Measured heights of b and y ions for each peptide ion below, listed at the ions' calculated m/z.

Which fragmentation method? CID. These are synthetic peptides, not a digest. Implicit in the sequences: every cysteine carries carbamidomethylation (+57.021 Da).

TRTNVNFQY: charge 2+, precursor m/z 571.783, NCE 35
m/z: 182.081 | I: 1000 = y1
m/z: 258.156 | I: 600 = b2
m/z: 310.140 | I: 1899 = y2
m/z: 343.683 | I: 100 = b6^2
m/z: 359.204 | I: 200 = b3
m/z: 417.217 | I: 2900 = b7^2
m/z: 457.208 | I: 1600 = y3
m/z: 473.247 | I: 1700 = b4
m/z: 481.246 | I: 10000 = b8^2
m/z: 670.320 | I: 300 = y5
m/z: 686.358 | I: 3501 = b6
m/z: 833.426 | I: 3899 = b7
m/z: 885.410 | I: 700 = y7
m/z: 961.485 | I: 3701 = b8

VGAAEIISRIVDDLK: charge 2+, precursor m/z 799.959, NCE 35
m/z: 260.197 | I: 1801 = y2
m/z: 375.224 | I: 3799 = y3
m/z: 428.214 | I: 300 = b5
m/z: 449.261 | I: 300 = b9^2
m/z: 490.251 | I: 900 = y4
m/z: 505.803 | I: 300 = b10^2
m/z: 541.298 | I: 400 = b6
m/z: 555.338 | I: 300 = b11^2
m/z: 586.356 | I: 200 = y10^2
m/z: 589.319 | I: 600 = y5
m/z: 654.382 | I: 300 = b7
m/z: 670.364 | I: 800 = b13^2
m/z: 686.396 | I: 800 = y12^2
m/z: 702.403 | I: 500 = y6
m/z: 721.914 | I: 400 = y13^2
m/z: 741.414 | I: 100 = b8
m/z: 750.425 | I: 400 = y14^2
m/z: 858.504 | I: 200 = y7
m/z: 897.515 | I: 800 = b9
m/z: 945.536 | I: 900 = y8
m/z: 1010.599 | I: 1100 = b10
m/z: 1058.620 | I: 1200 = y9
m/z: 1109.668 | I: 2100 = b11
m/z: 1171.704 | I: 800 = y10
m/z: 1224.695 | I: 10000 = b12
m/z: 1300.747 | I: 300 = y11
m/z: 1339.722 | I: 6602 = b13
m/z: 1452.806 | I: 1500 = b14

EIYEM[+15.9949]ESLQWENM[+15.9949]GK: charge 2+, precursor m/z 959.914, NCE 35
m/z: 351.170 | I: 600 = y3
m/z: 406.197 | I: 400 = b3
m/z: 465.213 | I: 3000 = y4
m/z: 535.240 | I: 500 = b4
m/z: 554.758 | I: 200 = y9^2
m/z: 594.255 | I: 3501 = y5
m/z: 682.275 | I: 600 = b5
m/z: 692.797 | I: 300 = y11^2
m/z: 757.319 | I: 1100 = y12^2
m/z: 780.334 | I: 10000 = y6
m/z: 811.318 | I: 1200 = b6
m/z: 838.850 | I: 6099 = y13^2
m/z: 895.392 | I: 300 = y14^2
m/z: 898.350 | I: 1200 = b7
m/z: 908.393 | I: 6099 = y7
m/z: 1011.434 | I: 2400 = b8
m/z: 1021.477 | I: 2000 = y8
m/z: 1108.509 | I: 3501 = y9
m/z: 1139.493 | I: 3301 = b9
m/z: 1237.552 | I: 1801 = y10
m/z: 1325.572 | I: 2000 = b10
m/z: 1384.587 | I: 1300 = y11
m/z: 1454.614 | I: 1801 = b11
m/z: 1513.630 | I: 600 = y12
m/z: 1568.657 | I: 300 = b12
m/z: 1676.693 | I: 300 = y13
m/z: 1715.693 | I: 600 = b13
m/z: 1772.714 | I: 200 = b14

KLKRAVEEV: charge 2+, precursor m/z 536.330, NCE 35
m/z: 242.186 | I: 500 = b2
m/z: 247.129 | I: 200 = y2
m/z: 348.748 | I: 400 = b6^2
m/z: 370.281 | I: 300 = b3
m/z: 376.171 | I: 300 = y3
m/z: 413.269 | I: 3401 = b7^2
m/z: 415.740 | I: 200 = y7^2
m/z: 472.282 | I: 2100 = y8^2
m/z: 475.240 | I: 100 = y4
m/z: 477.790 | I: 10000 = b8^2
m/z: 526.382 | I: 1000 = b4
m/z: 597.419 | I: 300 = b5
m/z: 696.488 | I: 2100 = b6
m/z: 702.378 | I: 1300 = y6
m/z: 825.531 | I: 2000 = b7
m/z: 830.473 | I: 3201 = y7
m/z: 943.557 | I: 2600 = y8
m/z: 954.573 | I: 400 = b8

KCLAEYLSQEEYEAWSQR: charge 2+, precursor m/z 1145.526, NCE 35
m/z: 390.210 | I: 1300 = y3
m/z: 402.217 | I: 100 = b3
m/z: 473.254 | I: 300 = b4
m/z: 576.289 | I: 2100 = y4
m/z: 602.297 | I: 900 = b5
m/z: 647.326 | I: 3301 = y5
m/z: 765.360 | I: 1100 = b6
m/z: 776.369 | I: 2100 = y6
m/z: 878.444 | I: 3501 = b7
m/z: 939.432 | I: 3401 = y7
m/z: 965.476 | I: 1500 = b8
m/z: 994.441 | I: 100 = b16^2
m/z: 1058.470 | I: 200 = b17^2
m/z: 1068.474 | I: 3601 = y8
m/z: 1081.478 | I: 800 = y17^2
m/z: 1093.535 | I: 1600 = b9
m/z: 1197.517 | I: 4099 = y9
m/z: 1222.577 | I: 1801 = b10
m/z: 1325.576 | I: 2600 = y10
m/z: 1351.620 | I: 1700 = b11
m/z: 1412.608 | I: 10000 = y11
m/z: 1514.683 | I: 1200 = b12
m/z: 1525.692 | I: 4700 = y12
m/z: 1643.726 | I: 2300 = b13
m/z: 1688.755 | I: 3799 = y13
m/z: 1714.763 | I: 1400 = b14
m/z: 1817.798 | I: 1400 = y14
m/z: 1888.835 | I: 1200 = y15
m/z: 1900.842 | I: 1600 = b15
m/z: 1987.874 | I: 400 = b16

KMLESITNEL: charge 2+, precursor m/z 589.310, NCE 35
m/z: 260.143 | I: 200 = b2
m/z: 261.145 | I: 500 = y2
m/z: 373.227 | I: 900 = b3
m/z: 375.187 | I: 1000 = y3
m/z: 459.242 | I: 1100 = b8^2
m/z: 476.235 | I: 3501 = y4
m/z: 502.269 | I: 2700 = b4
m/z: 523.763 | I: 10000 = b9^2
m/z: 676.351 | I: 1500 = y6
m/z: 702.385 | I: 5601 = b6
m/z: 803.433 | I: 2400 = b7
m/z: 805.394 | I: 900 = y7
m/z: 917.476 | I: 1700 = b8
m/z: 918.478 | I: 1100 = y8
m/z: 1046.519 | I: 2400 = b9

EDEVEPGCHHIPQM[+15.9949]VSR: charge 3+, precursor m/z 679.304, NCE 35
m/z: 367.187 | I: 500 = y6^2
m/z: 374.119 | I: 300 = b3
m/z: 423.729 | I: 100 = y7^2
m/z: 473.188 | I: 200 = b4
m/z: 560.788 | I: 200 = y9^2
m/z: 595.730 | I: 100 = b10^2
m/z: 602.230 | I: 300 = b5
m/z: 636.313 | I: 200 = y5
m/z: 640.803 | I: 100 = y10^2
m/z: 652.272 | I: 1899 = b11^2
m/z: 669.314 | I: 400 = y11^2
m/z: 717.840 | I: 10000 = y12^2
m/z: 733.366 | I: 1100 = y6
m/z: 782.361 | I: 1801 = y13^2
m/z: 831.896 | I: 1000 = y14^2
m/z: 887.880 | I: 100 = b15^2
m/z: 896.417 | I: 500 = y15^2

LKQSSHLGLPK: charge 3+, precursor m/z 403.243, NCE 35
m/z: 147.113 | I: 870 = y1
m/z: 242.186 | I: 3914 = b2
m/z: 244.166 | I: 4783 = y2
m/z: 264.181 | I: 435 = y5^2
m/z: 332.711 | I: 3479 = y6^2
m/z: 341.188 | I: 5654 = b6^2
m/z: 357.250 | I: 870 = y3
m/z: 370.245 | I: 1305 = b3
m/z: 376.227 | I: 1305 = y7^2
m/z: 397.730 | I: 3479 = b7^2
m/z: 414.271 | I: 5220 = y4
m/z: 419.743 | I: 4348 = y8^2
m/z: 426.240 | I: 870 = b8^2
m/z: 482.782 | I: 8262 = b9^2
m/z: 483.772 | I: 10000 = y9^2
m/z: 527.355 | I: 5654 = y5
m/z: 531.309 | I: 4348 = b10^2
m/z: 547.819 | I: 7393 = y10^2
m/z: 664.414 | I: 870 = y6
m/z: 681.368 | I: 870 = b6
m/z: 851.473 | I: 435 = b8
m/z: 964.557 | I: 435 = b9

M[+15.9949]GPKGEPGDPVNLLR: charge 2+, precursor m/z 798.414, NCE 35
m/z: 430.212 | I: 241 = b4
m/z: 515.330 | I: 120 = y4
m/z: 555.301 | I: 120 = y10^2
m/z: 598.274 | I: 241 = b12^2
m/z: 616.276 | I: 1687 = b6
m/z: 696.386 | I: 1326 = y13^2
m/z: 711.451 | I: 10000 = y6
m/z: 713.329 | I: 241 = b7
m/z: 724.896 | I: 361 = y14^2
m/z: 770.350 | I: 241 = b8
m/z: 883.500 | I: 120 = y8
m/z: 885.377 | I: 5664 = b9
m/z: 980.552 | I: 4458 = y9
m/z: 1081.498 | I: 120 = b11
m/z: 1109.595 | I: 361 = y10
m/z: 1166.616 | I: 1927 = y11
m/z: 1421.709 | I: 241 = b14